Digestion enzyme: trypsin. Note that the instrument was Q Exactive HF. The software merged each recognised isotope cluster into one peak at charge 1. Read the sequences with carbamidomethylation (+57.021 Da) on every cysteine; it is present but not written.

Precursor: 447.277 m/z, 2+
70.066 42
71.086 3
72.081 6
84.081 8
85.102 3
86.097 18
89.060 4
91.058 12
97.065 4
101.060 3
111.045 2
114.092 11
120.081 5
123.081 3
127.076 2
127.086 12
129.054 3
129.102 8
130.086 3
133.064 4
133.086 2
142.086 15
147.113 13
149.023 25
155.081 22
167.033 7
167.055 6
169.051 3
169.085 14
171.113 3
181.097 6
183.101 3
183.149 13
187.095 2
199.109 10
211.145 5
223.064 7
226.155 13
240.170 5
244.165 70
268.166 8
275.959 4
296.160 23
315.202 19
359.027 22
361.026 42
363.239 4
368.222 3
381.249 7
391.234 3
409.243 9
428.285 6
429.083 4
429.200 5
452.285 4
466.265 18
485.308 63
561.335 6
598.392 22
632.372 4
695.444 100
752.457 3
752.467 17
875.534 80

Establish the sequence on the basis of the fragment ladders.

Precursor (2+) at m/z 447.277: neutral mass 892.539 Da.

Stepping through the y ions from the C-terminus, beginning from water plus a proton (19.018):
y1 147.113: +128.095 = K
y2 244.165: +97.052 = P
y3 315.202: +71.037 = A
y4 428.285: +113.083 = L/I
y5 485.308: +57.023 = G
y6 598.392: +113.084 = L/I
y7 695.444: +97.052 = P
y8 752.467: +57.023 = G
MH+ exceeds the last y ion by 141.08, corresponding to L/I with the terminal +27.99

b ions read from the N-terminal end; the starting point is a proton (1.007):
b1 142.086: +141.079 = L/I with the terminal +27.99
b2 199.109: +57.023 = G
b3 296.160: +97.051 = P
b4 409.243: +113.083 = L/I
b5 466.265: +57.022 = G

Sequence matched: [+27.9949]-IGPLGLAPK (theoretical mass 892.538 Da). The mass differences alone cannot distinguish L from I.

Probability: 90%
Ions assigned: 70.066: immonium P | 84.081: immonium K-NH3 | 86.097: immonium L/I | 114.092: a1 | 127.086: internal GP-CO | 129.102: y1-H2O | 130.086: y1-NH3 | 142.086: b1 | 147.113: y1 | 155.081: internal GP | 171.113: a2 | 181.097: b2-H2O | 183.149: internal PL-CO | 199.109: b2 | 211.145: internal PL | 226.155: y2-H2O | 244.165: y2 | 268.166: a3 | 296.160: b3 | 315.202: y3 | 368.222: y8-NH3++ | 381.249: a4 | 391.234: b4-H2O | 409.243: b4 | 428.285: y4 | 452.285: internal PLGLA | 466.265: b5 | 485.308: y5 | 561.335: b6-H2O | 598.392: y6 | 632.372: b7-H2O | 695.444: y7 | 752.467: y8